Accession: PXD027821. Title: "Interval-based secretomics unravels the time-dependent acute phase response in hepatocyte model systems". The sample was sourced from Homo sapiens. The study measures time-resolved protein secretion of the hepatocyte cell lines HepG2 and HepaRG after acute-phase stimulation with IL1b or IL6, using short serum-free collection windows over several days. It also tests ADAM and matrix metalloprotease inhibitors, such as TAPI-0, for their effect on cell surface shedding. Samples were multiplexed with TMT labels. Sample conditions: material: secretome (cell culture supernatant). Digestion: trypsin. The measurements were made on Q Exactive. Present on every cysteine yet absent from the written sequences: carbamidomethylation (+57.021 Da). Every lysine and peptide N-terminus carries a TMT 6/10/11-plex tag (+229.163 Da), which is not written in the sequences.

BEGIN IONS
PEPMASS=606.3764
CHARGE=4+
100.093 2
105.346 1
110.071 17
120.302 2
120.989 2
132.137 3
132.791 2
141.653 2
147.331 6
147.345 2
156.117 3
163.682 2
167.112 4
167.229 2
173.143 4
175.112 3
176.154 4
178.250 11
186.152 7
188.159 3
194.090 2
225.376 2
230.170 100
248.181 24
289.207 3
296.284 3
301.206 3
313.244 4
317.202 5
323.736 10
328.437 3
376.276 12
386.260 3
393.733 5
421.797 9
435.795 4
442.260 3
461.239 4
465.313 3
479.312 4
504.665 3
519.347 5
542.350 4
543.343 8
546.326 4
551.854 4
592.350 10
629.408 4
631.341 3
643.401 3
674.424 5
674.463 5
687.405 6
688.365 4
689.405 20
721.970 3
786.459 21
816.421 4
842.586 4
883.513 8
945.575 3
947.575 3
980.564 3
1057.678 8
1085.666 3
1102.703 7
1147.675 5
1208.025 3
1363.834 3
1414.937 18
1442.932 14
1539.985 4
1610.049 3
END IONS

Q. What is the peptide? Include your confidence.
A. SKPVSQKPPPPSEK (0.99)

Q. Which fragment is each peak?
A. 376.276 y1; 592.350 y3; 689.405 y4; 786.459 y5; 393.733 y5++; 883.513 y6; 442.260 y6++; 980.564 y7; 317.202 b1; 674.463 b2; 386.260 b3++; 435.795 b4++; 479.312 b5++; 1085.666 b6; 543.343 b6++; 1442.932 b7; 721.970 b7++; 1539.985 b8; 289.207 a1; 1057.678 a6; 1414.937 a7; 230.170 tag ion

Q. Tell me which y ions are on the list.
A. y1, y3, y4, y5, y6 and y7.